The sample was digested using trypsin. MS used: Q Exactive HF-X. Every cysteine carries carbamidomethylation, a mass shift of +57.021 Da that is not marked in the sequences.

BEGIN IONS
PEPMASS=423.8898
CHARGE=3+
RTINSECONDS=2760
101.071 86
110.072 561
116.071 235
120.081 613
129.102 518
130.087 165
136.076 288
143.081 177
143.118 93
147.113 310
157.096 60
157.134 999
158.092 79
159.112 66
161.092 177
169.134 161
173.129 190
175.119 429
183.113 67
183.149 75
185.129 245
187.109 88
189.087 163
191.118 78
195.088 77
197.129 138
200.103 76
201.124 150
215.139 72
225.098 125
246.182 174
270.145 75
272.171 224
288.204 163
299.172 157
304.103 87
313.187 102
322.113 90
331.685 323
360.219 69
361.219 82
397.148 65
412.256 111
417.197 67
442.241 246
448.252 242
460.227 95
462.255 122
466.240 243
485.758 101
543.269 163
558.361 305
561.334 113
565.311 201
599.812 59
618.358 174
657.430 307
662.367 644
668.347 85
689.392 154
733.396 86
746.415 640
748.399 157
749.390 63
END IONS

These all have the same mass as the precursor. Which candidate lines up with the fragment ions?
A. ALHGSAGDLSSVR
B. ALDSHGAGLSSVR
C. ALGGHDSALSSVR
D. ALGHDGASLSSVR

Select B (ALDSHGAGLSSVR). How many b and y ions match? 9 for A, 12 for B, 8 for C and 7 for D.

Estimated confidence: 0.99
Marked peaks: {"Imm-H": 110.07, "a2": 157.13, "y1-NH3": 158.09, "y1": 175.12, "b2": 185.13, "internal-GAGL": 299.17, "y3": 361.22, "internal-DSHG": 397.15, "y9++": 442.24, "y4": 448.25, "y10++": 485.76, "y11++": 543.27, "y5": 561.33, "y12++": 599.81, "y6": 618.36, "y7": 689.39, "y8": 746.42}